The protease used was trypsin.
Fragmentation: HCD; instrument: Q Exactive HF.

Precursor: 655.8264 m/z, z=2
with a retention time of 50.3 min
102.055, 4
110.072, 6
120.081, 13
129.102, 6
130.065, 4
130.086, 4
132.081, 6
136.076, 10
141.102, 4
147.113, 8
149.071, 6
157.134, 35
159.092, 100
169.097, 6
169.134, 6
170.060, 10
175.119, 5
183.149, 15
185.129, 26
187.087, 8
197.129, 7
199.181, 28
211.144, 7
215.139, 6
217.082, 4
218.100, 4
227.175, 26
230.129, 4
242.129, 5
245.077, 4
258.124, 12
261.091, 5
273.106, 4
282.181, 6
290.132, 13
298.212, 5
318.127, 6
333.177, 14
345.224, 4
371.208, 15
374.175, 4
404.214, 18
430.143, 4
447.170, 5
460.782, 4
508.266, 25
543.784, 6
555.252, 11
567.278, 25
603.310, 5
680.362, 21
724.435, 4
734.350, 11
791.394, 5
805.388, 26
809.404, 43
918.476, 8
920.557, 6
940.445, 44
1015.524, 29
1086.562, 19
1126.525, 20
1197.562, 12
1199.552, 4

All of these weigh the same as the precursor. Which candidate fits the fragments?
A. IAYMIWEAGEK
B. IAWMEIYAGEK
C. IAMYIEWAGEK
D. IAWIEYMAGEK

Choice B, IAWMEIYAGEK.

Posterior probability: 99%
Fragment annotation: {"102.055": "Imm-E", "129.102": "y1-H2O", "130.086": "y1-NH3", "136.076": "Imm-Y", "147.113": "y1", "157.134": "a2", "159.092": "Imm-W", "185.129": "b2", "230.129": "internal AW-CO", "258.124": "internal AW", "261.091": "internal ME", "290.132": "internal WM-CO", "318.127": "internal WM", "333.177": "y3", "371.208": "b3", "374.175": "internal MEI", "404.214": "y4", "447.170": "internal WME", "555.252": "y9-NH3++", "567.278": "y5", "680.362": "y6", "791.394": "y7-H2O", "809.404": "y7", "940.445": "y8", "1126.525": "y9", "1197.562": "y10"}